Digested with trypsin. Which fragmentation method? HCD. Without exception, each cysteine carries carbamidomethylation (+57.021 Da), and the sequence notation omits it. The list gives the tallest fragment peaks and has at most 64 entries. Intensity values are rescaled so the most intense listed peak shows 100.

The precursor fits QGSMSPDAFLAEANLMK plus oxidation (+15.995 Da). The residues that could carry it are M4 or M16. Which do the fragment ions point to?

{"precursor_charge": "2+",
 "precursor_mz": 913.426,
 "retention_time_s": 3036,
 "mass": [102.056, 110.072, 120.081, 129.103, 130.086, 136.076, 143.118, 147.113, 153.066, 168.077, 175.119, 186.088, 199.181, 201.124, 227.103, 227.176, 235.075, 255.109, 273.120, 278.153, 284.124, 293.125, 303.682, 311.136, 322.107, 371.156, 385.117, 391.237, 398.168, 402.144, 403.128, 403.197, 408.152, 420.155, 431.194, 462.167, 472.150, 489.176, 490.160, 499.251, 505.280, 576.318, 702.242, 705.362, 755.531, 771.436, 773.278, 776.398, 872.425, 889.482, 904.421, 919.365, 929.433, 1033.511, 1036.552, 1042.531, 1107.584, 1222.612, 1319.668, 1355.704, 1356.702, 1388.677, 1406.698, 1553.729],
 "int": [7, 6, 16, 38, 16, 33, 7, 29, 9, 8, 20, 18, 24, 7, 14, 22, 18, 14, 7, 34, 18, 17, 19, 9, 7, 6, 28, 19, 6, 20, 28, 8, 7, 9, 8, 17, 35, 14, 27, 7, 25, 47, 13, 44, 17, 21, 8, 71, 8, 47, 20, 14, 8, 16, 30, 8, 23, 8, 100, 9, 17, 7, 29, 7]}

Site: M4. Peptide: QGSM[Oxidation]SPDAFLAEANLMK. Ion(s) y7 at 776.398, y8 at 889.482 and y12 at 1319.668: match for M4, no match for M16.

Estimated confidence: 99%
Fragment ions: 147.113 y1, 278.153 y2, 391.237 y3, 505.280 y4, 576.318 y5, 705.362 y6, 776.398 y7, 889.482 y8, 1036.552 y9, 1107.584 y10, 1222.612 y11, 1319.668 y12, 1406.698 y13, 1553.729 y14, 186.088 b2, 273.120 b3, 420.155 b4, 129.103 y1-H2O, 130.086 y1-NH3, 1388.677 y13-H2O, 168.077 b2-H2O, 255.109 b3-H2O, 402.144 b4-H2O, 403.128 b4-NH3, 489.176 b5-H2O, 490.160 b5-NH3, 702.242 b7-NH3, 773.278 b8-NH3, 919.365 b9-H2O, 904.421 parent-H2O^2+, 235.075 SM[Oxidation] internal, 284.124 PDA internal, 322.107 SM[Oxidation]S internal, 371.156 SPDA internal, 431.194 PDAF internal, 102.056 E immonium, 120.081 F immonium